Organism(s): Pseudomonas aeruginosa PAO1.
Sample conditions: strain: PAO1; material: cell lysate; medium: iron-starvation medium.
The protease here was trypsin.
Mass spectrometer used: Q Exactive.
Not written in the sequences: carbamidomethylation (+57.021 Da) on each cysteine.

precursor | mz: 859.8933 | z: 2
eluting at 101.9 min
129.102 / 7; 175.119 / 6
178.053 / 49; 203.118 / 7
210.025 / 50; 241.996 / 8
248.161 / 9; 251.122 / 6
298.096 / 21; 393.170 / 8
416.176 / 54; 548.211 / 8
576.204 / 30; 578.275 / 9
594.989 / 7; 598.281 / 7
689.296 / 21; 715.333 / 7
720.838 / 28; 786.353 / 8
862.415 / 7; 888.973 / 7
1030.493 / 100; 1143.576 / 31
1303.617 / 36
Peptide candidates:
* FMHCLPAFHNSETK - very high
Modifications: only the fixed ones
Precursor mass error: +0.9 ppm
Share of listed intensity explained: 72%
Source protein: Ornithine carbamoyltransferase, catabolic (arcB, P08308)
Species: Pseudomonas aeruginosa
Observed mass: 1717.772 Da
Stretches of unproven order: F1-M2, N10-E12, T13-K14
Annotated peaks: 1030.493 [y9] | 416.176 [b3] | 1303.617 [y11] | 1143.576 [y10] | 576.204 [b4] | 720.838 [y12^2+] | 689.296 [b5] | 298.096 [internal HC] | 248.161 [y2] | 578.275 [y5] | 548.211 [a4] | 786.353 [b6] | 715.333 [y6] | 862.415 [y7] | 129.102 [y1-H2O] | 251.122 [a2]